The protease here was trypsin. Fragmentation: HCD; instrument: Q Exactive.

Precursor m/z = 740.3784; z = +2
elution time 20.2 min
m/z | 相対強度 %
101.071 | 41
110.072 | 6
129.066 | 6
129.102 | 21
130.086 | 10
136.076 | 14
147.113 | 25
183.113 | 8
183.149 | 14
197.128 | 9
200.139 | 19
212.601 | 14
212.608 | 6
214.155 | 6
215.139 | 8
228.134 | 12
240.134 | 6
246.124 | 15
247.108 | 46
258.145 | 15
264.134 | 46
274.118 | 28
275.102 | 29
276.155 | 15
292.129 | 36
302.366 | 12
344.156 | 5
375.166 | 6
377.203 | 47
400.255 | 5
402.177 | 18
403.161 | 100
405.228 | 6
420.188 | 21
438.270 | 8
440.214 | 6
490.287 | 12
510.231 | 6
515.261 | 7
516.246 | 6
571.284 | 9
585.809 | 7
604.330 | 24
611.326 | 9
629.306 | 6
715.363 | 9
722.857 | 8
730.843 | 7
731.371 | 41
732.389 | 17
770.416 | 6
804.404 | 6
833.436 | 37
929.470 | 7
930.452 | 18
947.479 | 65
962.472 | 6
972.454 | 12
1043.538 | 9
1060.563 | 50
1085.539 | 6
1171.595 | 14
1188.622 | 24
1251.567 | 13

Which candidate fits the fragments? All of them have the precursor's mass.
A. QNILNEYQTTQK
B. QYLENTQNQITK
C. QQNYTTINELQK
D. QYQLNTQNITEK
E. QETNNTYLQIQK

(D)
Count of matched b and y ions: 1 for A, 3 for B, 1 for C, 12 for D and 1 for E.

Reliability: near certain, 99%
Marked peaks: a1+ 101.07, y1-H2O+ 129.10, y1-NH3+ 130.09, Imm-Y 136.08, y1+ 147.11, internal-IT-H2O 197.13, internal-IT 215.14, y2-H2O+ 258.15, a2+ 264.13, b2-H2O+ 274.12, b2-NH3+ 275.10, y2+ 276.16, b2+ 292.13, internal-NTQ 344.16, y3+ 377.20, b3-H2O+ 402.18, b3-NH3+ 403.16, b3+ 420.19, y4+ 490.29, b4-H2O+ 515.26, b4-NH3+ 516.25, y10-H2O++ 585.81, y5+ 604.33, b5-H2O+ 629.31, y6-NH3+ 715.36, precursor-H2O++ 731.37, y6+ 732.39, y7+ 833.44, y8-H2O+ 929.47, y8-NH3+ 930.45, y8+ 947.48, b8-H2O+ 972.45, y9-NH3+ 1043.54, y9+ 1060.56, b9-H2O+ 1085.54, y10-NH3+ 1171.60, y10+ 1188.62
Probable co-eluting peptide: QVDSSSANGIDMVR, 2+, precursor 739.85. Ions: b2+ 228.13, y3+ 405.23, y7+ 804.40, y9+ 962.47, y12+ 1251.57